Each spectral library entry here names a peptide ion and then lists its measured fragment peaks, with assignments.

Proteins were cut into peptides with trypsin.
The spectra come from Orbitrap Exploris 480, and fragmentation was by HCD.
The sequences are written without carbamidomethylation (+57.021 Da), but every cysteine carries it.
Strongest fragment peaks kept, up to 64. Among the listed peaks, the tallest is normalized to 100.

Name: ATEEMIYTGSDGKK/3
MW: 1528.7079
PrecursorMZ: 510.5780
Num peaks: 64
100.076 23
101.071 8
102.055 17 immonium E
104.053 19 immonium M
127.087 14
129.102 59 y1-H2O+
130.086 12 y1-NH3+
136.076 100 immonium Y
145.097 44 a2+
147.113 23 y1+
155.082 15 b2-H2O+
173.092 32 b2+
175.119 8
185.165 51
203.103 10 internal-TE-CO
207.112 9
213.087 9 internal-TE-H2O
213.160 23
217.137 11
229.119 18
231.097 17 internal-TE
259.092 21 internal-EE
261.089 8 internal-EM
290.683 9
329.194 18
332.230 11 y3+
346.684 10 y7++
360.139 10 internal-TEE
364.719 10
372.121 11 internal-EEM-H2O
390.133 15 internal-EEM
396.194 12
451.726 10
452.226 11
478.299 8
479.264 12
534.295 8
542.304 16
546.262 12
550.275 9 y10++
562.219 9 b5+
591.310 48 y6+
608.342 10
614.797 11 y11++
628.313 11
657.298 9 b6-H2O+
670.311 14 y12-H2O++
679.319 13 y12++
692.351 74 y7+
705.364 15
728.388 9
737.318 12
744.344 15
776.406 11
791.379 10
806.399 9
808.349 50
837.415 9 y8-H2O+
855.420 74 y8+
902.454 9
903.458 11
906.406 9
968.505 18 y9+
1099.546 12 y10+
Reliability: firm

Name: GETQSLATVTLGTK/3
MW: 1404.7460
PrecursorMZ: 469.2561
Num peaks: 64
101.071 19 immonium Q
102.055 25 immonium E
110.071 15
120.081 71
127.087 15
129.102 100 y1-H2O+
130.086 15 y1-NH3+
136.076 45
138.055 85
141.066 19
141.102 15
147.113 37 y1+
155.081 21
159.076 44 a2+
169.097 17
173.128 37
175.119 33
186.123 21
187.071 44 b2+
187.144 20
197.128 13
199.180 30
200.139 49
201.123 16 y4-NH3++
202.053 20
219.080 21
219.149 22
228.134 13
230.114 19
240.134 13
244.165 76
262.668 18
272.171 71
300.156 24
305.183 22 y3+
319.712 13
328.187 14
391.236 18
401.731 16
405.229 14
412.717 14
413.218 37
417.247 17
418.265 15 y4+
433.731 16
437.249 43
505.327 13
516.314 14
519.315 50 y5+
524.330 42
546.270 38
581.323 20
590.307 18
618.385 23 y6+
637.415 36
638.419 39
652.334 13
710.405 13
718.413 32
719.420 90
723.420 20
790.468 20 y8+
824.426 37
831.398 17
Reliability: firm

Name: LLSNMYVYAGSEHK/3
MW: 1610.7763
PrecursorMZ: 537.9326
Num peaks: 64
102.055 5 immonium E
104.053 12 immonium M
110.072 9 immonium H
120.081 18
127.087 5
129.102 15 y1-H2O+
130.086 4 y1-NH3+
136.076 81 immonium Y
147.113 15 y1+
175.090 4
175.120 5
185.056 4
186.124 9
199.180 100 a2+
201.123 7 internal-LS
202.082 36 internal-SN
207.112 4 y3++
217.082 4 internal-SE
227.175 31 b2+
235.145 5
244.166 8
260.196 7
261.091 4
261.155 8
266.161 5 y2-H2O+
267.115 5 internal-MY-CO
284.171 17 y2+
295.110 5 internal-MY
315.166 5 internal-LSN
333.123 19 internal-SNM
446.207 4 internal-LSNM
451.166 5
468.190 5
474.270 6
479.163 5
482.200 4
496.183 9 internal-SNMY
500.240 5 y4+
534.777 7
557.267 33 y5+
559.284 8 b5+
589.300 5
595.261 4
607.320 5
610.291 5 y6-H2O+
628.305 33 y6+
633.323 4
656.338 4
678.375 4
693.309 6 y12++
705.347 4
745.409 5
750.364 4
773.359 6 y7-H2O+
779.428 9
791.368 63 y7+
816.452 5
841.464 4
847.452 7
850.466 42
872.464 7
890.436 34 y8+
1053.503 23 y9+
1184.548 6 y10+
Reliability: firm